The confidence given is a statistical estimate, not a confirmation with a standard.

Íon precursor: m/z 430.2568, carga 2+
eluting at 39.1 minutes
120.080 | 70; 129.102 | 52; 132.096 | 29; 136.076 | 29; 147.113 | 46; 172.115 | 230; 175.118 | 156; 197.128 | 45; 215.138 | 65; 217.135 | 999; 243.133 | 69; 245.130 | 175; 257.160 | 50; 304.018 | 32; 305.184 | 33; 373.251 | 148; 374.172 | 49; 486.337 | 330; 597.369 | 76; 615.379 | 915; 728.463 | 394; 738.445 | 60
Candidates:
1. MLEIVVR, probability 0.99
PTMs: none | Formula: C38H70N10O10S | Bond coverage: 5 of 6 | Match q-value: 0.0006 | Protein match: Rho GTPase-activating protein 26 (CELE_T04C9.1, H2KZV6) | Location: 525-531 | Measured neutral mass: 858.499 Da | Stretches of unproven order: none
What each peak is:
ion	m/z
y1	175.118
int. LE-CO	215.138
a2	217.135
int. LE	243.133
b2	245.130
y2-NH3	257.160
y3	373.251
b3	374.172
y4	486.337
y5-H2O	597.369
y5	615.379
y6	728.463

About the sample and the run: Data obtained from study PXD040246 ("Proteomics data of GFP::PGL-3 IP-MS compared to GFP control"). The biological material was derived from Caenorhabditis elegans. The sample: material: embryos; treatment: heat stress (26 °C); extract: GFP-Trap immunoprecipitation. The digestion used trypsin. Tandem mass spectra were obtained on Orbitrap Exploris 480 by means of HCD fragmentation.